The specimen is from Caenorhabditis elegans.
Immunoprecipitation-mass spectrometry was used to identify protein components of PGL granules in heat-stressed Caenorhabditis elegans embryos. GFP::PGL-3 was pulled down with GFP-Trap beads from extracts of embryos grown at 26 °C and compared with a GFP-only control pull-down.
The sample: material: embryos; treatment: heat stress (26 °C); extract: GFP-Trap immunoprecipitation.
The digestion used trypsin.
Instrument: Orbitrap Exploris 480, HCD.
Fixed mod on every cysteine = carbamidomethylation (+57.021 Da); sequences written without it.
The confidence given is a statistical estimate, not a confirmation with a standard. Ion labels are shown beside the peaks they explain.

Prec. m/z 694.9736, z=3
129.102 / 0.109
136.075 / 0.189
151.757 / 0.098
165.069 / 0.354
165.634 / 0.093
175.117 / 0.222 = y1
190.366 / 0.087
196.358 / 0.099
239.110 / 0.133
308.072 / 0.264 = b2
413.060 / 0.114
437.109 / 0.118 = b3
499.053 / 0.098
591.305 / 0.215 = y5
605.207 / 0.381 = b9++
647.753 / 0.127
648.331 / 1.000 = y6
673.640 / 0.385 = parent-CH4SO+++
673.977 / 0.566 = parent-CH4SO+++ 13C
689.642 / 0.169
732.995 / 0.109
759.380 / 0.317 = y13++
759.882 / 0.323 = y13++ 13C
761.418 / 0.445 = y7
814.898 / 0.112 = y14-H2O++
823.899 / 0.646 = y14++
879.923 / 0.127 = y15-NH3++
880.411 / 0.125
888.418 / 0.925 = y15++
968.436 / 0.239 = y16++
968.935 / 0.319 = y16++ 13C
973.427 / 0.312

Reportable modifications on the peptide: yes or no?
Yes. What should be reported: oxidation on M1.

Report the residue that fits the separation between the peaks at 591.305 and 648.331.
Between the peaks lies a gap of 57.026, matching glycine (G), for which the residue mass is 57.021.

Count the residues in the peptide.
17 residues long.

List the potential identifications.
M(+15.99)CEEENREDLLGSISER - confident

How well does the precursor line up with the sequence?
That is an error of -0.2 ppm, since the calculated m/z is 694.9737.